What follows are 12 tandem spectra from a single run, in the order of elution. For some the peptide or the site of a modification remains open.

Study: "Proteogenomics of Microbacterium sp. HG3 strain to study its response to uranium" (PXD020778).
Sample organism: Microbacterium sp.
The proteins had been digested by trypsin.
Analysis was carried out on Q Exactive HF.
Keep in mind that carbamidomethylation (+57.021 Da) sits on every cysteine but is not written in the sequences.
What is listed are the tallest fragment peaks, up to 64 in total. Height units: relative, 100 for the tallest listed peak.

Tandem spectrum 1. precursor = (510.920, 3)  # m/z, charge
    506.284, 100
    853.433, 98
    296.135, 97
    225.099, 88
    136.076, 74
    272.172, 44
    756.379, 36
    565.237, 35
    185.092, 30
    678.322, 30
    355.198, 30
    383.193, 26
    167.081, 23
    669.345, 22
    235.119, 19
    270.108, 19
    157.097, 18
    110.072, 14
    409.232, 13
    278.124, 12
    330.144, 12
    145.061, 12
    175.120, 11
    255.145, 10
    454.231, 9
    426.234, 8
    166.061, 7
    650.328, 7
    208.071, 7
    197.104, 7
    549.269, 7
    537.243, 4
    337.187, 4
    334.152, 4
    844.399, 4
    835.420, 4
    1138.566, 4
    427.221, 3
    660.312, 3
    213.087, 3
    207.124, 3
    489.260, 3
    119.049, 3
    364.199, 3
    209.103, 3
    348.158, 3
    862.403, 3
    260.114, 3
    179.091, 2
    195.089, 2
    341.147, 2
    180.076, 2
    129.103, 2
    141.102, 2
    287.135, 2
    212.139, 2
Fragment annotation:
  175.120 y1 +R
  272.172 y2 +P
  409.232 y3 +H
  506.284 y4 +P
  669.345 y5 +Y
  756.379 y6 +S
  853.433 y7 +P
  427.221 y7^2+
  1138.566 y10 +N[Deamidated]GI
  225.099 b2 +SH
  296.135 b3 +A
  565.237 b6 +PN[Deamidated]G
  678.322 b7 +I
  862.403 b9 +PS
  255.145 y2-NH3
  489.260 y4-NH3
  835.420 y7-H2O
  278.124 b3-H2O
  660.312 b7-H2O
  844.399 b9-H2O
  197.104 a2
  537.243 a6
  650.328 a7
  157.097 internal-PS-CO
  167.081 internal-PS-H2O
  185.092 internal-PS
  207.124 internal-PH-CO
  209.103 internal-HA
  213.087 internal-PN[Deamidated]
  235.119 internal-PH
  270.108 internal-PN[Deamidated]G
  330.144 internal-PSY-H2O
  341.147 internal-APN[Deamidated]G
  348.158 internal-PSY
  355.198 internal-GIPS
  383.193 internal-PN[Deamidated]GI
  110.072 Imm-H
  136.076 Imm-Y
Candidate: SHAPN[Deamidated]GIPSYPHPR
Confidence in the match: 95%
Elemental formula: C68H99N21O20
Explained intensity: 92%
Backbone bonds with an ion: 11 of 13
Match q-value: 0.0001
Stretches of unproven order: S1-H2, N5-G6

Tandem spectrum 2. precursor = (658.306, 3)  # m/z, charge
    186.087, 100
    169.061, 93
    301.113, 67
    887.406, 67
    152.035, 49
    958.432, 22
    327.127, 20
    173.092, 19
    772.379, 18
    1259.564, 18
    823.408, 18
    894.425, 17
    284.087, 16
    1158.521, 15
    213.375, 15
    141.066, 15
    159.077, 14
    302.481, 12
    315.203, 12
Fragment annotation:
  772.379 y7
  887.406 y8 +N[Deamidated]
  958.432 y9 +A
  1158.521 y11 +AE
  1259.564 y12 +T
  894.425 y18^2+
  186.087 b2 +GQ
  301.113 b3 +D
  823.408 y8-CH4SO
  169.061 b2-NH3
  284.087 b3-NH3
  141.066 internal-TG-H2O
  159.077 internal-TG
  173.092 internal-AT
Candidate: GQDATGIATAEAN[Deamidated]GVM[Oxidation]HNAK
Confidence in the match: 90%
Elemental formula: C79H129N25O32S
Explained intensity: 82%
Backbone bonds with an ion: 7 of 19
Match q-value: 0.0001
Source protein: Amidophosphoribosyltransferase (purF, A0A4Y4B4J9)
Position in protein: 28-47
Stretches of unproven order: G1-Q2, A4-A8, A10-E11, G14-K20

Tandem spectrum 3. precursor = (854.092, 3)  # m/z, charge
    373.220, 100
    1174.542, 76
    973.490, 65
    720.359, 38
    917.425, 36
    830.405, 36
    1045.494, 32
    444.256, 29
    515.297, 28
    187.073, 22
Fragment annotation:
  373.220 y3 +PTR
  444.256 y4 +A
  515.297 y5 +A
  830.405 y8 +GEE
  917.425 y9 +S
  1045.494 y10 +Q
  1174.542 y11 +E
  720.359 b6
  973.490 b9 +PGV
  187.073 internal-EG
Candidate: VQHHFAPGVIEGIEQSGEEAAPTR via the M+1 peak
Confidence in the match: 90%
Elemental formula: C111H171N33O37
Explained intensity: 100%
Backbone bonds with an ion: 9 of 23
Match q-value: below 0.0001
Stretches of unproven order: V1-A6, P7-V9, I10-I13, G17-E19, P22-R24

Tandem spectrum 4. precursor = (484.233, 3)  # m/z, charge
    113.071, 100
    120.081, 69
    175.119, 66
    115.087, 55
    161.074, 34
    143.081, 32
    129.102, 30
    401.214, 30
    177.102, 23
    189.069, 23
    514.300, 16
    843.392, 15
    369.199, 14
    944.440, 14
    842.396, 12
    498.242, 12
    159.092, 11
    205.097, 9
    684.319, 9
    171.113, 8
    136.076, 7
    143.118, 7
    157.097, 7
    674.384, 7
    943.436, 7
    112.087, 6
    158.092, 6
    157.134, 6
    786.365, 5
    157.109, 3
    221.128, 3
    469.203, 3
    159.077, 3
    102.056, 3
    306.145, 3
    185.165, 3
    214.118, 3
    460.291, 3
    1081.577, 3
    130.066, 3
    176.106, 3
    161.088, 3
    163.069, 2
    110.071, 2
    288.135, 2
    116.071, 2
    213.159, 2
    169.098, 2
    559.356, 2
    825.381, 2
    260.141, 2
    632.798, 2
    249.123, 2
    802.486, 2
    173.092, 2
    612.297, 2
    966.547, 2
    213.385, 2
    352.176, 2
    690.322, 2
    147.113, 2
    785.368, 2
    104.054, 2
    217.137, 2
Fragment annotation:
  175.119 y1 +R
  401.214 y3 +PE
  514.300 y4 +L
  690.322 y12^2+
  143.081 b2 +AA
  214.118 b3 +A
  157.109 y1-H2O
  158.092 y1-NH3
  612.297 y5-NH3
  115.087 a2
  102.056 Imm-E
  112.087 Imm-R-NH3
Candidate: AAAEITNLDLPER + a calcium ion in place of two protons (+37.947 Da) (site open)
Confidence in the match: 90%

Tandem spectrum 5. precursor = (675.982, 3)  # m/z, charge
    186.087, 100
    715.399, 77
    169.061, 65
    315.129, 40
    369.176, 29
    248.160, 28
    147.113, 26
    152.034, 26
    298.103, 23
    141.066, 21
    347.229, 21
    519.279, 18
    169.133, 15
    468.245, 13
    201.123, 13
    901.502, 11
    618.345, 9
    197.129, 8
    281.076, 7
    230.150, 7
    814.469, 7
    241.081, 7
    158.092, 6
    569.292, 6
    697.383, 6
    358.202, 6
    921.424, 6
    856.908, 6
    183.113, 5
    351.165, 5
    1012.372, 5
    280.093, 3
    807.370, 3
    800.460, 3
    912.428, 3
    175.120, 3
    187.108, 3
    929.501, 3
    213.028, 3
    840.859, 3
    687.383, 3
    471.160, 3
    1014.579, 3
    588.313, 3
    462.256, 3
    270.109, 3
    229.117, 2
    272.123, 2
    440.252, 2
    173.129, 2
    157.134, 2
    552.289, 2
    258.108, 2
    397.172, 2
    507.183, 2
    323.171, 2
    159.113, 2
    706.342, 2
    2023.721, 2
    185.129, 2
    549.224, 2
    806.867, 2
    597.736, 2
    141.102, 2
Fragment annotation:
  147.113 y1 +K
  248.160 y2 +T
  347.229 y3 +V
  462.256 y4 +D
  519.279 y5 +G
  618.345 y6 +V
  715.399 y7 +P
  358.202 y7^2+
  814.469 y8 +V
  901.502 y9 +S
  1014.579 y10 +I
  806.867 y16^2+
  186.087 b2 +GQ
  315.129 b3 +E
  230.150 y2-H2O
  697.383 y7-H2O
  169.061 b2-NH3
  298.103 b3-NH3
  397.172 b4-NH3
  158.092 a2
  157.134 internal-AI-CO
  159.113 internal-VS-CO
  169.133 internal-VP-CO
  173.129 internal-IS-CO
  183.113 internal-IS-H2O
  185.129 internal-AI
  187.108 internal-VS
  197.129 internal-VP
  201.123 internal-IS
  229.117 internal-EV
  258.108 internal-QE
  272.123 internal-VGD
  369.176 internal-PVGD
  468.245 internal-PVGDV
  569.292 internal-PVGDVT
  807.370 y16^2+ 13C
Candidate: GQEVSDTGEAISVPVGDVTK and a calcium ion in place of two protons (+37.947 Da), position not fixed by the fragments
Confidence in the match: 90%

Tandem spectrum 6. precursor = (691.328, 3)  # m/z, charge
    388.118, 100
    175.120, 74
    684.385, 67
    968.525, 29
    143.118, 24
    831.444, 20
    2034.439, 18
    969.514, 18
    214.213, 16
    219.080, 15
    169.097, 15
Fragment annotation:
  175.120 y1 +R
  684.385 y6
  831.444 y7 +F
  968.525 y8 +H
  388.118 b3-H2O
  169.097 internal-PA
  219.080 internal-M[Oxidation]A
Candidate: EEM[Oxidation]AAAGAQEVHFPALMPR via the M+1 peak
Confidence in the match: 50%
Competing matches: EEM[Oxidation]AAAGAQ[Deamidated]EVHFPALMPR 10%

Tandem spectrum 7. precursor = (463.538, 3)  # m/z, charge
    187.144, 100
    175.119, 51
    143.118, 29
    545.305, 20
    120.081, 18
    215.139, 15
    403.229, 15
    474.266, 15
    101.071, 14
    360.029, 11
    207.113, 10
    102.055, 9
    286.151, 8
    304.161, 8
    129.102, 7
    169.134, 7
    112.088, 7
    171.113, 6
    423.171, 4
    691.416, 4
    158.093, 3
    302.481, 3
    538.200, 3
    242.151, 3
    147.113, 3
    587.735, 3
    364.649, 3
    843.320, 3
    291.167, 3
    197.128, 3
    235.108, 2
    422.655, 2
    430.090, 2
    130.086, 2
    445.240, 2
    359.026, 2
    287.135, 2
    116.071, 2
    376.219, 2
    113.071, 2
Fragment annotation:
  175.119 y1 +R
  304.161 y2 +E
  403.229 y3 +V
  474.266 y4 +A
  545.305 y5 +A
  423.171 y7^2+ +FD[Cation:Ca]
  538.200 y9^2+ +DD
  587.735 y10^2+ +V
  215.139 b2 +TL
  158.093 y1-NH3
  286.151 y2-H2O
  287.135 y2-NH3
  197.128 b2-H2O
  187.144 a2
  143.118 internal-AV-CO
  171.113 internal-AV
  242.151 internal-AAV
  102.055 Imm-E
  112.088 Imm-R-NH3
  120.081 Imm-F
Candidate: TLVDDFDAAVER and a calcium ion in place of two protons (+37.947 Da), position not fixed by the fragments
Confidence in the match: 90%

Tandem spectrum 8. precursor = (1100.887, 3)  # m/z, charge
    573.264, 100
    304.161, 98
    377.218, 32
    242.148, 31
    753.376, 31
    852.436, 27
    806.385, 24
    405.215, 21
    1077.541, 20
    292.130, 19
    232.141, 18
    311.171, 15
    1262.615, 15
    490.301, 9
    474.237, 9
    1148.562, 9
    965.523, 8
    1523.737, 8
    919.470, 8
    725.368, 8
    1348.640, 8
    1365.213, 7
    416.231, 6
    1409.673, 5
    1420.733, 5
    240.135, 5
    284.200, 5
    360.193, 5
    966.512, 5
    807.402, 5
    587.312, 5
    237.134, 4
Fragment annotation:
  304.161 y2 +ER
  573.264 y5 +GPD
  753.376 b7
  852.436 b8 +V
  965.523 b9 +I
  240.135 b3-H2O
  237.134 internal-HV
Candidate: VTGWTAHVIEQAGSNALIRPLSFYDGPDER via the M+1 peak
Confidence in the match: 55%

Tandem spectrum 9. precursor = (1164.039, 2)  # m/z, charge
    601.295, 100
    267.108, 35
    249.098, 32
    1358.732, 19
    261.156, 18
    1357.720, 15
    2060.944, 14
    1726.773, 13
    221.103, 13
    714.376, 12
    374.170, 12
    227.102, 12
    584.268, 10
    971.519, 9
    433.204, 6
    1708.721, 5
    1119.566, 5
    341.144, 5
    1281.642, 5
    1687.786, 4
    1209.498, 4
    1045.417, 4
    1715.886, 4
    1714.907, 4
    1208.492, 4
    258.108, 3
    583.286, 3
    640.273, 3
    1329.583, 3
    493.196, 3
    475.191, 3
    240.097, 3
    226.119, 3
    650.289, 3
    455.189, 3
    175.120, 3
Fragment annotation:
  261.156 y2 +NK
  433.204 y4 +GD
  601.295 y6 +PA
  714.376 y7 +I
  971.519 y10 +GTV
  1281.642 y12 +YF
  267.108 b2 +EH
  640.273 b5 +PEF
  1045.417 b8 +FEE
  1208.492 b9 +Y
  583.286 y6-H2O
  584.268 y6-NH3
  249.098 b2-H2O
  475.191 b4-H2O
  226.119 internal-PAG
  227.102 internal-PE
  341.144 internal-PAGD
  374.170 internal-PEF
  455.189 internal-PAGDN
  1209.498 b9 13C
Candidate: EHPEFFEEYFGTVIPAGDNK via the M+1 peak
Confidence in the match: 99%
Elemental formula: C108H148N24O34
Explained intensity: 71%
Backbone bonds with an ion: 9 of 19
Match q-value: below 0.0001
Stretches of unproven order: E1-H2, P3-F5, F6-E8, G11-V13, P15-A16, G17-D18, N19-K20

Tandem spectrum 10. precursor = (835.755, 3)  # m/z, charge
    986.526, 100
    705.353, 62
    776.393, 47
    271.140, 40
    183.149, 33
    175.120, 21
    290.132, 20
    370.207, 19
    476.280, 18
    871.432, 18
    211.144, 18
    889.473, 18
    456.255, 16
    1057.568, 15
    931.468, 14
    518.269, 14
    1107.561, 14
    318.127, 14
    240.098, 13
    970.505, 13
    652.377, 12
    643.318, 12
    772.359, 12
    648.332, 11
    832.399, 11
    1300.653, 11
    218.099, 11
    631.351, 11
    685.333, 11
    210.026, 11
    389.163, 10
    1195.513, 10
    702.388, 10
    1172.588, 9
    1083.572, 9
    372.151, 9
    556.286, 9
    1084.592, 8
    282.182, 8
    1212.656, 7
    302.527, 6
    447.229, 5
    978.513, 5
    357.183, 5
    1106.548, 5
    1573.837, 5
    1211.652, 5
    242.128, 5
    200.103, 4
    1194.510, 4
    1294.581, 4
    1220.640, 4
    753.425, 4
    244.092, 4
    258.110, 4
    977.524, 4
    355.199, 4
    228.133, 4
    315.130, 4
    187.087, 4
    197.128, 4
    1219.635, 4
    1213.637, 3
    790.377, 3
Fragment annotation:
  175.120 y1 +R
  447.229 y4 +SAN
  518.269 y5 +A
  631.351 y6 +I
  702.388 y7 +A
  977.524 y9 +FQ
  1106.548 y10 +E
  1219.635 y11 +I
  1573.837 y14 +PEK
  318.127 b2 +WM
  389.163 b3 +A
  643.318 b12^2+
  970.505 y18-H2O^2+
  290.132 a2
  1107.561 y10 13C
  1220.640 y11 13C
Candidate: WMAASLGVDPEKIEFQAIASANR via the M+1 peak
Confidence in the match: 60%
Competing matches: WMAASLGVDPEKIEFQ[Deamidated]AIASANR 25%

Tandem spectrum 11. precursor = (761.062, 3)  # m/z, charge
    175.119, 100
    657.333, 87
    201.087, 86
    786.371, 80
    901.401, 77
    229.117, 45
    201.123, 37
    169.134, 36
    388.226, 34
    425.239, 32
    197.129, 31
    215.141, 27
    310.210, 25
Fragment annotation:
  175.119 y1 +R
  388.226 y4 +AAA
  657.333 y7 +GPD
  786.371 y8 +E
  901.401 y9 +D
  201.087 b2 +AE
  169.134 internal-PV-CO
  197.129 internal-PV
  201.123 internal-LS
  229.117 internal-LD
  310.210 internal-LPV
  425.239 internal-PVLD
Candidate: AELSLPVLDLSQLDEGPDAAAR via the M+1 peak
Confidence in the match: 85%
Elemental formula: C98H162N26O36
Explained intensity: 96%
Backbone bonds with an ion: 6 of 21
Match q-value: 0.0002
Source protein: 2-oxobutyrate oxidase (MLI01_13400, A0A4Y4B3Q4)
Position in protein: 2-23
Stretches of unproven order: A1-E2, L3-L13, G16-D18

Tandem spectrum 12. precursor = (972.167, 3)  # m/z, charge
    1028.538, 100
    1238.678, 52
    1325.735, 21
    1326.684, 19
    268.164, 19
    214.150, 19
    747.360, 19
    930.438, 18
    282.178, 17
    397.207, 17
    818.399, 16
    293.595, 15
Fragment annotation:
  747.360 y7
  818.399 y8 +A
  1028.538 y10 +PL
  1238.678 y12 +PL
  1326.684 y25-NH3^2+
  268.164 internal-VPA
  397.207 internal-PAVE
Candidate: EDDVLM[Oxidation]NLFVPAVESPLPLAVTDAEGR via the M+1 peak
Confidence in the match: 55%